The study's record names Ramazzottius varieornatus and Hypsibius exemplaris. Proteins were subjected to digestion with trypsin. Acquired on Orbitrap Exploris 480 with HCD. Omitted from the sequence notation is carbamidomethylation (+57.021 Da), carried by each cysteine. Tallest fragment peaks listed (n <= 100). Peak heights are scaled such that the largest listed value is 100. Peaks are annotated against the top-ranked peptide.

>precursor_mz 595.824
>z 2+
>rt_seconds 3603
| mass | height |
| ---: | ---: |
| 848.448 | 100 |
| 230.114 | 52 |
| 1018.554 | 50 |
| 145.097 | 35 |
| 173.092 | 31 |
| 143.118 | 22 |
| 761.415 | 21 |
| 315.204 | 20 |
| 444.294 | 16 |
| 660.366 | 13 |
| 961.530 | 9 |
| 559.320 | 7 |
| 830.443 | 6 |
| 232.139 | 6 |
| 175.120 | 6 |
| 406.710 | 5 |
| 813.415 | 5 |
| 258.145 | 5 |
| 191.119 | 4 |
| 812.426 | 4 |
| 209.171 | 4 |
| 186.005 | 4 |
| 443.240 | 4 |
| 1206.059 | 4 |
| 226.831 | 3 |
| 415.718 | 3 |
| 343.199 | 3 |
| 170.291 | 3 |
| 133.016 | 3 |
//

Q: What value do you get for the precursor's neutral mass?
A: 1189.633 Da, i.e. (m/z − 1.00728) × 2.

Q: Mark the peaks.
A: y1 +R 175.120; y2 +G 232.139; y4 +LV 444.294; y5 +D 559.320; y6 +T 660.366; y7 +T 761.415; y8 +S 848.448; y9 +I 961.530; y10 +G 1018.554; b2 +TA 173.092; b3 +G 230.114; b4 +I 343.199; y8-H2O 830.443; y8-H2O²⁺ 415.718; a2 145.097; a4 315.204; int. GIS 258.145

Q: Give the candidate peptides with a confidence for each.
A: TAGISTTDLVGR, 99%

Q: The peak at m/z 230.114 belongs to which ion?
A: The ion observed at m/z 230.114 is b3. It represents the first 3 residues (TAG), charge 1+.

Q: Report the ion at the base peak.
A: Ion y8 is the peak at m/z 848.448: the last 8 residues (STTDLVGR), charge 1+.